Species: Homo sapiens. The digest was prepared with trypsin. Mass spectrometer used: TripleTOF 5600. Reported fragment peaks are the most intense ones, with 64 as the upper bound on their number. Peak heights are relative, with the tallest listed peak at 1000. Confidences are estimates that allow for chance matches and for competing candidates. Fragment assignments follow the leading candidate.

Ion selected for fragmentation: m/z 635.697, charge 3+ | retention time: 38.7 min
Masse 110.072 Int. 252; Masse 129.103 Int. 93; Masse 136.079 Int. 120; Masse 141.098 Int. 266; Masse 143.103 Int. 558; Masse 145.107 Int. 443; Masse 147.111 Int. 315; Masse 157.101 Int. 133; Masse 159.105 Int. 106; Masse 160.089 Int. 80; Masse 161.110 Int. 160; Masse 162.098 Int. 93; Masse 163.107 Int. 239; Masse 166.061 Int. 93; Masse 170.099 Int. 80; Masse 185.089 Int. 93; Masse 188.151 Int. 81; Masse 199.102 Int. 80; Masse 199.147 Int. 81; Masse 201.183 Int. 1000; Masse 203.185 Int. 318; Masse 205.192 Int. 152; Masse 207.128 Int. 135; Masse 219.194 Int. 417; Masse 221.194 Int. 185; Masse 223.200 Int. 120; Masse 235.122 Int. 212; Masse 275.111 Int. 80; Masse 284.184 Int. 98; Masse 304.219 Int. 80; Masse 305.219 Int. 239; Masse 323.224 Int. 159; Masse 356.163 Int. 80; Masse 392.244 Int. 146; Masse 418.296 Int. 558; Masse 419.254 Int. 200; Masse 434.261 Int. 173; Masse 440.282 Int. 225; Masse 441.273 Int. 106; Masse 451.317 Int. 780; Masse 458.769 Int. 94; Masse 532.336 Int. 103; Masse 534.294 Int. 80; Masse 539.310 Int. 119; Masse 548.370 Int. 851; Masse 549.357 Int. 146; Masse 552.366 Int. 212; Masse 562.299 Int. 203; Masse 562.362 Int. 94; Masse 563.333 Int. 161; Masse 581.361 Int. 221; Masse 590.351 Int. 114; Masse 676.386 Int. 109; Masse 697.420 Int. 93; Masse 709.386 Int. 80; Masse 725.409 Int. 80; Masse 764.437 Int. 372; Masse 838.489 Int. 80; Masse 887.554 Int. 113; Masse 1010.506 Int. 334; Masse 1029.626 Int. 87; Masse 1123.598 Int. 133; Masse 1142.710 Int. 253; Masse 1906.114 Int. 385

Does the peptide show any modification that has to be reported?
Yes (an iTRAQ 8-plex tag on the N-terminus and an iTRAQ 8-plex tag on K11).

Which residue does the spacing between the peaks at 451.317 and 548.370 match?
The separation is 97.053, consistent with proline (P) at residue mass 97.053.

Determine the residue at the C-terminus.
The residue is lysine (K).

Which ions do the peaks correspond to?
y_1 +K[iTRAQ8plex] = 451.32, y_2 +P = 548.37, b_1 +[iTRAQ8plex]-I = 418.30, b_2 +Y = 581.36, b_6 = 1010.51, b_7 +L = 1123.60, H immonium = 110.07

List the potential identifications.
[iTRAQ8plex]-IYQGEDLPHPK[iTRAQ8plex] (very high, 99%)

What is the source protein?
Atlastin-3 (ATL3, Q6DD88), residues 331 to 341.

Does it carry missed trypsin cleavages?
None.

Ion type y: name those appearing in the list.
y1 and y2.